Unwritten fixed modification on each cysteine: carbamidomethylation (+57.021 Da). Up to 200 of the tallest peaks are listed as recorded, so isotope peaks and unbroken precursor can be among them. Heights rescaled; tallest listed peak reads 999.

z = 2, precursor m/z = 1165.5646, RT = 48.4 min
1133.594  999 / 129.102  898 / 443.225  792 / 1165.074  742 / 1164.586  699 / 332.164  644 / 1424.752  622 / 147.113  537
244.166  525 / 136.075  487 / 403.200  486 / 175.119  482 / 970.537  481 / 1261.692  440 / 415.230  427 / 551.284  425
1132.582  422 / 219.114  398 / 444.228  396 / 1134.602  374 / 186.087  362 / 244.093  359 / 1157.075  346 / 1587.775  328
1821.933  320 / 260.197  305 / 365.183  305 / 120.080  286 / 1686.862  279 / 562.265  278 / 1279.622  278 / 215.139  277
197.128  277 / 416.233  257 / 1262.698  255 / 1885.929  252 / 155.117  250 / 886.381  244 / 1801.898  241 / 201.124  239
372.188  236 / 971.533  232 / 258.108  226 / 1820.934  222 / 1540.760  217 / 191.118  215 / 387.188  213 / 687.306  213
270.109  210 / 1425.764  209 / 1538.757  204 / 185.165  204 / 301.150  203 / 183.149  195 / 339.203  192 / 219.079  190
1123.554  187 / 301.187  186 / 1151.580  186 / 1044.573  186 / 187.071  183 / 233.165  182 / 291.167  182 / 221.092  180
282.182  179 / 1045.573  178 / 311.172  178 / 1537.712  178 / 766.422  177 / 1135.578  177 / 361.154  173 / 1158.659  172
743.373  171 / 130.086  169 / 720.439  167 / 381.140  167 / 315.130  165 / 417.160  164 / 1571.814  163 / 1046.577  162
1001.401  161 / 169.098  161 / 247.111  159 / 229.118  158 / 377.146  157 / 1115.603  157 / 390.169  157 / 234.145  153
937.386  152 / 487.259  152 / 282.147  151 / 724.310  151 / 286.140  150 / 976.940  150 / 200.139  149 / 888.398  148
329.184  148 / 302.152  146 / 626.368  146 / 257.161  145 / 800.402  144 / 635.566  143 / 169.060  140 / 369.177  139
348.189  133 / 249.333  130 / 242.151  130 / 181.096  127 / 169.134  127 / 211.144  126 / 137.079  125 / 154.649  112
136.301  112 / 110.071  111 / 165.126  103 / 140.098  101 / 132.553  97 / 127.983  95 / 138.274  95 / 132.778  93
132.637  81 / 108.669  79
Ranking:
#1 ANLTEDN(deam)FYKYSYTAFILR (confidence 95%)
Elemental formula: C109H156N24O33
Monoisotopic mass: 2329.1267 Da
Mass error: -5.2 ppm
Intensity explained: 22%
Backbone bonds with an ion: 11 of 18
Residues whose order the peaks leave open: A1-N2, L3-E5, T14-L18
Assignments:
y1	175.119
y6	720.439
y8	970.537
y9	1133.594
y10	1261.692
y11	1424.752
y12	1571.814
y13	1686.862
y14	1801.898
b2	186.087
b12^2	724.310
b2-NH3	169.060
b3-NH3	282.147
immonium F	120.080
immonium Y	136.075
immonium Y iso1	137.079
y8 iso1	971.533
y9 iso1	1134.602
y10 iso1	1262.698
y11 iso1	1425.764

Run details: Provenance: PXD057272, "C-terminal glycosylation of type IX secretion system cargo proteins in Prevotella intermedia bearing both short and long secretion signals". Sample from Prevotella intermedia ATCC 25611 = DSM 20706. Recorded for this sample: strain: ATCC 25611; medium: brain-heart infusion and tryptic soy broth with hemin, vitamin K and cysteine; time: 24 h growth. Protein cleavage by trypsin. What were the spectra measured on? Orbitrap Fusion Lumos.